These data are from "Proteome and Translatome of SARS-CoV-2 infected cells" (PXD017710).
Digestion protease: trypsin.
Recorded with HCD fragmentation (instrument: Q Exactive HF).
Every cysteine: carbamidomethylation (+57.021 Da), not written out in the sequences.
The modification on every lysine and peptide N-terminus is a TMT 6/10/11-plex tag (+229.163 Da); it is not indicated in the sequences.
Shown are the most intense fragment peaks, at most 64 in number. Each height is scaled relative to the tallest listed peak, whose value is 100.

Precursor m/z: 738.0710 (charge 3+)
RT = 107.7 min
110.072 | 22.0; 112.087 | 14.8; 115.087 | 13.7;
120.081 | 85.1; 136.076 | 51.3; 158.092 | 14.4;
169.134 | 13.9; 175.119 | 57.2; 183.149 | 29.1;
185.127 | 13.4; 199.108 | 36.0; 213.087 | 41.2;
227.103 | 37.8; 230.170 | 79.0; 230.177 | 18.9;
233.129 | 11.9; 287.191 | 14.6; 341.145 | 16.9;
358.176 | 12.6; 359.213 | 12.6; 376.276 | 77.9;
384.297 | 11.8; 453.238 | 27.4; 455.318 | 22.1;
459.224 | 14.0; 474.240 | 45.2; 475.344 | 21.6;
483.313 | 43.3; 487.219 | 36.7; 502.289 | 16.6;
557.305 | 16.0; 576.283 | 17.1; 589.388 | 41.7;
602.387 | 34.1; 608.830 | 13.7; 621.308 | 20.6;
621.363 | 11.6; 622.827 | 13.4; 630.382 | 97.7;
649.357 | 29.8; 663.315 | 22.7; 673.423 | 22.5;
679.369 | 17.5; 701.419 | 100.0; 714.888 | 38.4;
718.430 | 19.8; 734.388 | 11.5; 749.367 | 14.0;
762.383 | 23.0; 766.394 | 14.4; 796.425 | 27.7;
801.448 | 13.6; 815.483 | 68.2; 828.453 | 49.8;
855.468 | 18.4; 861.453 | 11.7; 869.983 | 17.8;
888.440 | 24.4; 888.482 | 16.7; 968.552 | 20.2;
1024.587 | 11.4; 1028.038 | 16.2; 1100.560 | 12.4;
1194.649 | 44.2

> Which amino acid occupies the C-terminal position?
That is arginine (R).

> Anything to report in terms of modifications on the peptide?
No modification to report.

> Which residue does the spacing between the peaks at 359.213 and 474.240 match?
The peaks are 115.027 apart, matching aspartate (D) with residue mass 115.027.

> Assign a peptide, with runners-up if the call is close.
1. EDFQRIPELAINPLGDR (confidence 0.99)

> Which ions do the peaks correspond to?
120.081 [F immonium], 230.170 [tag ion], 175.119 [y1+], 828.453 [b12++], 474.240 [b2+], 1194.649 [y11+], 714.888 [b10++], 453.238 [b5++], 888.440 [b5-NH3+], 621.308 [b3+], 968.552 [y9+], 855.468 [y8+], 869.983 [y15++], 679.369 [b9++], 557.305 [y5+], 112.087 [R-NH3 immonium], 158.092 [y1-NH3+], 749.367 [b4+], 622.827 [b8++], 359.213 [b1+]
Probably mixed in: GPVFAPPYEPLPENVK (3+, m/z 738.09): 376.276 [y1+], 475.344 [y2+], 483.313 [b3+], 589.388 [y3+], 630.382 [b4+], 701.419 [b5+], 718.430 [y4+], 815.483 [y5+]